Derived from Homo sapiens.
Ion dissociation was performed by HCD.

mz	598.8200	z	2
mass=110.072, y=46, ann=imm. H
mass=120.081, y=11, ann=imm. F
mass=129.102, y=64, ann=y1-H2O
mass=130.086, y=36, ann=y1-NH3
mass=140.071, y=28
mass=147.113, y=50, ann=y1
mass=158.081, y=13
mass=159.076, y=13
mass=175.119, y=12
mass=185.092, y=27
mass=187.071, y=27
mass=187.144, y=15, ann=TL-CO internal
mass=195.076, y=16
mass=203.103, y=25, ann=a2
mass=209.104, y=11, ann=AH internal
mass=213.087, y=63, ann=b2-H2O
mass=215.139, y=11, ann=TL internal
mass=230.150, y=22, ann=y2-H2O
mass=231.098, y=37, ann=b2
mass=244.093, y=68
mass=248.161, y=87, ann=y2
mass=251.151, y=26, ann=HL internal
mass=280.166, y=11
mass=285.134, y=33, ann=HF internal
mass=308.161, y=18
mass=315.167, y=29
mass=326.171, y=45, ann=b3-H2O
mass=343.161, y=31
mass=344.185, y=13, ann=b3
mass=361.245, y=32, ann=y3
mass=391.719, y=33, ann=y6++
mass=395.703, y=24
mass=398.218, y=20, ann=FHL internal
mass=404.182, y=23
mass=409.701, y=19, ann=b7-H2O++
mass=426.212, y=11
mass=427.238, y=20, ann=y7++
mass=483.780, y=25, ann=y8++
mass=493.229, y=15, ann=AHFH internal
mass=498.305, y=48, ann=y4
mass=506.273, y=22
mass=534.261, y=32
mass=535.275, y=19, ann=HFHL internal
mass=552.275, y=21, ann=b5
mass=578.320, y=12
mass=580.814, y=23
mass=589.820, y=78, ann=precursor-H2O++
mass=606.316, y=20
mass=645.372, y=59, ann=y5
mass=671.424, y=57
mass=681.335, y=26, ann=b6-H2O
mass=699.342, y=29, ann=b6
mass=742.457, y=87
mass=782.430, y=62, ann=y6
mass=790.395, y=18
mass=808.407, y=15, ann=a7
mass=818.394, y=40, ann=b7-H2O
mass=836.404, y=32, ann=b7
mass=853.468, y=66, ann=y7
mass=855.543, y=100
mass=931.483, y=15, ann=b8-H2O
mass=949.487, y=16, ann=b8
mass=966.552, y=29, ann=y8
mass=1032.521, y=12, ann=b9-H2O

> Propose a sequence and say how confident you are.
ETLAHFHLTK
P(correct): 90%

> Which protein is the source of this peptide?
Hexokinase-1 (HK1, P19367), residues 472 to 481.

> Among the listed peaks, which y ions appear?
y1, y2, y3, y4, y5, y6, y7 and y8.